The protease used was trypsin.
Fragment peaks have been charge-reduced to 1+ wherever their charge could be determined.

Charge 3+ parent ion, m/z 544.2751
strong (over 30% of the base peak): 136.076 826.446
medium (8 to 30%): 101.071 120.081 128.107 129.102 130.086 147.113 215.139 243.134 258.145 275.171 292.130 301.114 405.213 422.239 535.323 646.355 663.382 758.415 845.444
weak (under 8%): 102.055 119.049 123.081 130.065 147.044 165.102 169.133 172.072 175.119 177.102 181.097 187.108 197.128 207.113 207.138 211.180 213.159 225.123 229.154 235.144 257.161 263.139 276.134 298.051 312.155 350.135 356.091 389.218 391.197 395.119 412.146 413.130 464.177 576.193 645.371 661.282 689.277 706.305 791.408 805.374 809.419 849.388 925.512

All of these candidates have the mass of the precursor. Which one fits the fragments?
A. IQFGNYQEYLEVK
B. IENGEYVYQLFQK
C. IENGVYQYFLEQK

The answer is B. Counting the matched b and y ions gives 2 for A, 10 for B and 3 for C.

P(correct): 99%
Fragment annotation:
ion	m/z
immonium Q	101.07
immonium E	102.06
immonium F	120.08
y1-H2O	129.10
y1-NH3	130.09
immonium Y	136.08
y1	147.11
NG internal	172.07
a2	215.14
b2-H2O	225.12
YV-CO internal	235.14
b2	243.13
y2-H2O	257.16
y2-NH3	258.15
YV internal	263.14
y2	275.17
FQ internal	276.13
YQ internal	292.13
ENG internal	301.11
GEY internal	350.14
QLF internal	389.22
VYQ internal	391.20
y3-NH3	405.21
y3	422.24
NGEY internal	464.18
y4	535.32
y5-NH3	646.36
y5	663.38
b6-NH3	689.28
b6	706.31
b7	805.37
y6-NH3	809.42
y6	826.45
y7	925.51